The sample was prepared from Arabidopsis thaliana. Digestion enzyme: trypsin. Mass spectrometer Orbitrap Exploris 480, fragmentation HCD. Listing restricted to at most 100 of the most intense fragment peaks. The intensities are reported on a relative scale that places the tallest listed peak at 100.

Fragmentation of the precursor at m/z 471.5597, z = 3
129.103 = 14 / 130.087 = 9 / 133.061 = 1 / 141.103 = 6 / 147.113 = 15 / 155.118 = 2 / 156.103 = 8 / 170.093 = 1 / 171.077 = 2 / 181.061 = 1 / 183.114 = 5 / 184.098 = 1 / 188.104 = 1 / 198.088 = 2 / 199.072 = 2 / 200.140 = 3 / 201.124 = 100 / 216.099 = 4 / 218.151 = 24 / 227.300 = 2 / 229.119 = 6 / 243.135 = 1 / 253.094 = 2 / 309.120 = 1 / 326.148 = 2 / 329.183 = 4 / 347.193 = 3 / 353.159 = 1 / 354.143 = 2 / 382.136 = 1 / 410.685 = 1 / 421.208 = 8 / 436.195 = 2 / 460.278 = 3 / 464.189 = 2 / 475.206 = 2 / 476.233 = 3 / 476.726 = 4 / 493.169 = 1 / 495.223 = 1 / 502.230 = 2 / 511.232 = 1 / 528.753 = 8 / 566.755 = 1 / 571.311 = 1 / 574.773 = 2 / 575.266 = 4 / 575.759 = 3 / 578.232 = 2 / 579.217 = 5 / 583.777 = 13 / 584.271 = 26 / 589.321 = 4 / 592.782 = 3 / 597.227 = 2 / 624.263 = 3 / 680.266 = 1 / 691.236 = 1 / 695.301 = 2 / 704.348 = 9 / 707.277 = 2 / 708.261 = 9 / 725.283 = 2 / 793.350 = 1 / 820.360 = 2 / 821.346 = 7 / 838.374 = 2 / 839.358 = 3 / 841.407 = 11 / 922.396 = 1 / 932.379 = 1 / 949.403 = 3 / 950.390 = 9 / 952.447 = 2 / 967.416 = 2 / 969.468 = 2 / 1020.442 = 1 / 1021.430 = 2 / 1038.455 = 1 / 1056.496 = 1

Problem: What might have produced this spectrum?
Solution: DIQSQHDELEAK (99%)

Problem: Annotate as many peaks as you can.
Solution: 129.103 = y(1)-H2O, 130.087 = y(1)-NH3, 147.113 = y(1), 188.104 = internal-QS-CO, 198.088 = internal-QS-H2O, 200.140 = y(2)-H2O, 201.124 = a(2), 216.099 = internal-QS, 218.151 = y(2), 229.119 = b(2), 243.135 = internal-EL, 253.094 = internal-HD, 329.183 = a(3), 347.193 = y(3), 353.159 = internal-SQH, 382.136 = internal-HDE, 421.208 = y(7)^2, 460.278 = y(4), 476.233 = y(8)-H2O^2, 476.726 = y(8)-NH3^2, 495.223 = internal-HDEL, 528.753 = y(9)^2, 571.311 = y(5)-H2O, 583.777 = y(10)-H2O^2, 584.271 = y(10)-NH3^2, 589.321 = y(5), 592.782 = y(10)^2, 704.348 = y(6), 841.407 = y(7), 952.447 = y(8)-NH3, 969.468 = y(8), 1056.496 = y(9)

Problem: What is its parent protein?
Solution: Nucleosome assembly protein 1;1 (NAP1;1, Q9SZI2), residues 60 to 71 (other genes whose proteins hold it: 4).

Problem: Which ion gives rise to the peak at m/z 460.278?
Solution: The m/z 460.278 peak is y(4), meaning the last 4 residues (LEAK), charge 1+.